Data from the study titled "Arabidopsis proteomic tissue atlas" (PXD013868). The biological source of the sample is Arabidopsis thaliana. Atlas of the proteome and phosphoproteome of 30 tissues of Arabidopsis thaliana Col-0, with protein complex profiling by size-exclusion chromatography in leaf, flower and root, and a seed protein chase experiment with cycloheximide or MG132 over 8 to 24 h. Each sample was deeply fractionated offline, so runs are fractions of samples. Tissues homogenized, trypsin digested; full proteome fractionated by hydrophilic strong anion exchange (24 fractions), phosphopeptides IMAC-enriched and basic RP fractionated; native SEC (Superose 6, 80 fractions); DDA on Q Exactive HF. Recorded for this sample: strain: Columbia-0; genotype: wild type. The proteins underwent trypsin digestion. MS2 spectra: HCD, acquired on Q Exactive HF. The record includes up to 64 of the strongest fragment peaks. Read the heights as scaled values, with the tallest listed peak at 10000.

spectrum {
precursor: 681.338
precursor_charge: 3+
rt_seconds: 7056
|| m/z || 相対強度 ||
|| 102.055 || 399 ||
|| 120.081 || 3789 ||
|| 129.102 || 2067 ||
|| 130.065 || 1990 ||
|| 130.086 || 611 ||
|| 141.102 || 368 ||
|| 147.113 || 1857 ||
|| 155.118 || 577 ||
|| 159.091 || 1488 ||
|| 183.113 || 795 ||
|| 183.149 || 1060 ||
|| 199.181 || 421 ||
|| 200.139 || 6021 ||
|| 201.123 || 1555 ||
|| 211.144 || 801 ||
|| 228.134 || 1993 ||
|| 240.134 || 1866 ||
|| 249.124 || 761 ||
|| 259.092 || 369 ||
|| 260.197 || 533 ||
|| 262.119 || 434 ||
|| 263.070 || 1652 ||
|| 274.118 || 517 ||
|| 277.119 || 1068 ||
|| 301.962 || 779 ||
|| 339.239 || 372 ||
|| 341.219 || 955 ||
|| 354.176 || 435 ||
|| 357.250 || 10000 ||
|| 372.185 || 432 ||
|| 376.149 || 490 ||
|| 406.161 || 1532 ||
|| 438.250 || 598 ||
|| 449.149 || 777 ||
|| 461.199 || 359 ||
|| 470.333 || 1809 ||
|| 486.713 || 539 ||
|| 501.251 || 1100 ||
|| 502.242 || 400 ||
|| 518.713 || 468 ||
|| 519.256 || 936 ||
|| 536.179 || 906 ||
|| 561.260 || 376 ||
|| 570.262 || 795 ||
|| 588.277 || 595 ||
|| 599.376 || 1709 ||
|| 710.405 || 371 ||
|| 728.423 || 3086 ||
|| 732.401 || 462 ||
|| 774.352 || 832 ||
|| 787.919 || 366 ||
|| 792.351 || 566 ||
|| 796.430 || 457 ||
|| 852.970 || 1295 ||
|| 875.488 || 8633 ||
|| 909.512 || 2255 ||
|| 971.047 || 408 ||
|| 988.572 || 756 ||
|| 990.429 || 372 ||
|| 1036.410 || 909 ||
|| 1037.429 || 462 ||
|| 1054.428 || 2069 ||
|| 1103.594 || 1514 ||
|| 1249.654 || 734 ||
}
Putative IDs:
#1 EKNFSWM[Oxidation]DIFEEIPIK (confidence 0.99)
PTMs: oxidation on M7
Matched intensity: 70%
Bond coverage: 11 of 15
Peaks accounted for: 147.113 (y(1)) | 260.197 (y(2)) | 357.250 (y(3)) | 470.333 (y(4)) | 599.376 (y(5)) | 728.423 (y(6)) | 875.488 (y(7)) | 438.250 (y(7)++) | 988.572 (y(8)) | 1103.594 (y(9)) | 372.185 (b(3)) | 519.256 (b(4)) | 1054.428 (b(8)) | 129.102 (y(1)-H2O) | 130.086 (y(1)-NH3) | 339.239 (y(3)-H2O) | 710.405 (y(6)-H2O) | 240.134 (b(2)-H2O) | 354.176 (b(3)-H2O) | 501.251 (b(4)-H2O) | 588.277 (b(5)-H2O) | 774.352 (b(6)-H2O) | 461.199 (b(7)-H2O++) | 990.429 (b(8)-CH4SO) | 1036.410 (b(8)-H2O) | 518.713 (b(8)-H2O++) | 102.055 (a(1)) | 183.149 (int. IP-CO) | 211.144 (int. IP) | 249.124 (int. FE-CO) | 259.092 (int. EE) | 262.119 (int. NF) | 263.070 (int. M[Oxidation]D) | 274.118 (int. SW) | 277.119 (int. FE) | 406.161 (int. FEE) | 449.149 (int. WM[Oxidation]D) | 536.179 (int. SWM[Oxidation]D) | 120.081 (imm F) | 159.091 (imm W)